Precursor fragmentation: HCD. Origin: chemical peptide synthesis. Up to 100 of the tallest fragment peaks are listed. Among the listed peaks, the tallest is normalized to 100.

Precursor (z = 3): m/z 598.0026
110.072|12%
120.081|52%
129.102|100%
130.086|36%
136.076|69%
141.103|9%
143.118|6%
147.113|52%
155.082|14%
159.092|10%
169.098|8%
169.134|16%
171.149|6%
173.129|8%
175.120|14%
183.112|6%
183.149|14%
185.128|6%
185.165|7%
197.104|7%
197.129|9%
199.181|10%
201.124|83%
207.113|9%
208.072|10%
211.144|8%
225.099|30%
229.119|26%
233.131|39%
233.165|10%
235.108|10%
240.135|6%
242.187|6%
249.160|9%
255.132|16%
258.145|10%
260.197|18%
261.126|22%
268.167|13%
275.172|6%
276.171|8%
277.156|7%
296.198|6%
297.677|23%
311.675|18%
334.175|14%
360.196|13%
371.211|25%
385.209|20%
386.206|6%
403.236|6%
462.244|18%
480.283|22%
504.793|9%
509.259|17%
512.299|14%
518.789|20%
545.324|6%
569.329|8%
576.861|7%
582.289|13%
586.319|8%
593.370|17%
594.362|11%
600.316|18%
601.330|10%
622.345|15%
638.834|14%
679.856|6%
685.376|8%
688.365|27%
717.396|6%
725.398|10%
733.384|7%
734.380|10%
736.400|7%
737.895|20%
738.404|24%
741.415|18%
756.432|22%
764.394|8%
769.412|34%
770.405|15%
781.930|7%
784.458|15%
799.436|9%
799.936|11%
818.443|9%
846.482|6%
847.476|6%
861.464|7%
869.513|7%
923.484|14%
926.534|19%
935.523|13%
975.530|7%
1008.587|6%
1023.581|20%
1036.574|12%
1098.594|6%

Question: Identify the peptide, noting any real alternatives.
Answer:
* SHQRLFPGLYLGYLK (99%)

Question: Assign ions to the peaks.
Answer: imm(H) at 110.072, imm(F) at 120.081, y1-H2O at 129.102, y1-NH3 at 130.086, imm(Y) at 136.076, y1 at 147.113, a2 at 197.104, b2 at 225.099, y2-H2O at 242.187, b4^2 at 255.132, y2 at 260.197, int. PGL at 268.167, b5^2 at 311.675, int. GLY at 334.175, b6^2 at 385.209, b8^2 at 462.244, y4 at 480.283, b4 at 509.259, y9^2 at 512.299, b9^2 at 518.789, int. QRLF at 545.324, y5 at 593.370, b10^2 at 600.316, b5 at 622.345, b12^2 at 685.376, a6 at 741.415, y6 at 756.432, b6 at 769.412, y13^2 at 784.458, y7 at 869.513, b8 at 923.484, y8 at 926.534, y9 at 1023.581, b9 at 1036.574

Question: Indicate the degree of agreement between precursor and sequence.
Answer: Calc. m/z 598.0017, error +1.6 ppm.